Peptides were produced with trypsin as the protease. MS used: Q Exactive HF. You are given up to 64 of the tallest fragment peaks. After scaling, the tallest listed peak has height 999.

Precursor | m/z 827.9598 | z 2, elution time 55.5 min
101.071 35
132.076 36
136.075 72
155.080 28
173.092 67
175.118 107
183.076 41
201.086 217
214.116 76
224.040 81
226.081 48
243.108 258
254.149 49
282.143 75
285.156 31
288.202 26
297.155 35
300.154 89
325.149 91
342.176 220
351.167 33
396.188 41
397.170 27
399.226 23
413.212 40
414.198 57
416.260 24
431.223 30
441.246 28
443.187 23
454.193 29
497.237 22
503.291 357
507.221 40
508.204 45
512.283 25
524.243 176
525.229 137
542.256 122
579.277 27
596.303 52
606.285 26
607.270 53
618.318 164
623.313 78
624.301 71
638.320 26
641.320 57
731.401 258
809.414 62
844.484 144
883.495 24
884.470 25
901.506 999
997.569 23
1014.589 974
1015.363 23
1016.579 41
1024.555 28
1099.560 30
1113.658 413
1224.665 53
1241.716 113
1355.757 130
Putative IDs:
  EAVNQVIGLLDSGALR - 0.99
Calculated mass: 1653.9050 Da | Precursor mass error: +0.0 ppm | Intensity explained: 83% | Bond coverage: 13 of 15 | Neutral mass: 1653.905 Da
Assigned peaks: 175.118 y_1, 288.202 y_2, 416.260 y_4, 503.291 y_5, 618.318 y_6, 731.401 y_7, 844.484 y_8, 901.506 y_9, 1014.589 y_10, 1113.658 y_11, 1241.716 y_12, 1355.757 y_13, 201.086 b_2, 300.154 b_3, 414.198 b_4, 542.256 b_5, 641.320 b_6, 883.495 y_9-18, 997.569 y_10-17, 183.076 b_2-18, 282.143 b_3-18, 396.188 b_4-18, 397.170 b_4-17, 524.243 b_5-18, 525.229 b_5-17, 623.313 b_6-18, 624.301 b_6-17, 173.092 a_2, 214.116 internal VN, 243.108 internal NQ, 285.156 internal AVN, 342.176 internal VNQ, 413.212 internal AVNQ, 441.246 internal VNQV, 101.071 imm Q